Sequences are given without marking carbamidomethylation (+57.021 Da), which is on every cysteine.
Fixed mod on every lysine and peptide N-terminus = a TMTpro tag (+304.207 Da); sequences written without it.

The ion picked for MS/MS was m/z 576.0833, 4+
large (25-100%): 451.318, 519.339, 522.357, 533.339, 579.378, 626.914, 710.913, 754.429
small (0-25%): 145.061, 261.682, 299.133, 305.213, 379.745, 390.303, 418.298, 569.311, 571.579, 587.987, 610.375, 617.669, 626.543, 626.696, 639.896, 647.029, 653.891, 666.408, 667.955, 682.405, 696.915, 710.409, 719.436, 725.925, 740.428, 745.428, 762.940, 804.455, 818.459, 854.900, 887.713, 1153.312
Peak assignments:
145.061 → GS internal
261.682 → y2^2
299.133 → PGSG internal
305.213 → tag ion
379.745 → b4^2
390.303 → a1
418.298 → b1
451.318 → y1
522.357 → y2
533.339 → b7^2
571.579 → precursor-18^4
579.378 → y3
610.375 → b9^2
653.891 → b10^2
666.408 → y4
682.405 → b11^2
710.913 → b12^2
745.428 → b13-18^2
754.429 → b13^2
818.459 → b14^2
Sequences that fit:
1) LPSRPPLPGSGGSQSGAK - very strong, 99%
Chemical formula: C88[13C]14H171N25[15N]4O30 | Share of listed intensity explained: 65% | From protein: Protein phosphatase methylesterase 1 (PPME1, Q9Y570) | Organism: Homo sapiens | Precursor neutral mass: 2300.304 Da

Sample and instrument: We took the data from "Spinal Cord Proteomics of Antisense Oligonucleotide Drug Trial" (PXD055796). The sample was sourced from Homo sapiens. Experimental condition: run type: fraction series; material: spinal cord tissue; extract: high-pH reversed-phase peptide fraction; fraction: 23. Cleavage enzyme: trypsin. The mass spectrometer used was Orbitrap Astral, with HCD as the fragmentation method.